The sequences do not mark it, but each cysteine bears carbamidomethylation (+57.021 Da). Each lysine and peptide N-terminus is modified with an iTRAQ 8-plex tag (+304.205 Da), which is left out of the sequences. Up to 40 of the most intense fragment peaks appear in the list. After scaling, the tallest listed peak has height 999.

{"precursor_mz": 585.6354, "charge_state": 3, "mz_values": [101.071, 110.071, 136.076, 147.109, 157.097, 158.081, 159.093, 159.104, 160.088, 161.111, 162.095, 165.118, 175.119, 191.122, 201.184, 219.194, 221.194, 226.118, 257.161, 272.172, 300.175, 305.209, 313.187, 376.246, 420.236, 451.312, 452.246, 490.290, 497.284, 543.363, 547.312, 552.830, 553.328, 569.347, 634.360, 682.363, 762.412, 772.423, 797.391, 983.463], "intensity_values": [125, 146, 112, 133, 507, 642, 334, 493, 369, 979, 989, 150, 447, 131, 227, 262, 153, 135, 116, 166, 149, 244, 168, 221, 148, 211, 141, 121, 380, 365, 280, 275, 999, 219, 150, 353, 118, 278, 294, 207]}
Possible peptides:
- ANGPQWDGQPQPR - almost certain
Modified residues: only the fixed ones; Elemental formula: C69[13C]7H115N24[15N]O23; Precursor error: +2.3 ppm; Share of listed intensity explained: 27%; Bonds covered: 9 of 12; From protein: CS domain-containing protein (PHATRDRAFT_44999, B7FV81); Peptide ends: one end was not made by the enzyme; Residues whose order the peaks leave open: P4-Q5, G8-Q9, P10-Q11
Identified fragments: 101.071 = imm. Q, 159.093 = imm. W, 175.119 = y1, 272.172 = y2, 376.246 = b1, 490.290 = b2, 497.284 = y4, 547.312 = b3, 682.363 = y6, 772.423 = b5, 797.391 = y7, 983.463 = y8

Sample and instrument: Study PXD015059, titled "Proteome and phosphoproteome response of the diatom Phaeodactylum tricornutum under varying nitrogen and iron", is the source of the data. The sample is from Phaeodactylum tricornutum. Conditions of this sample: material: cells. Cleaved with trypsin. The data come from LTQ Orbitrap Velos.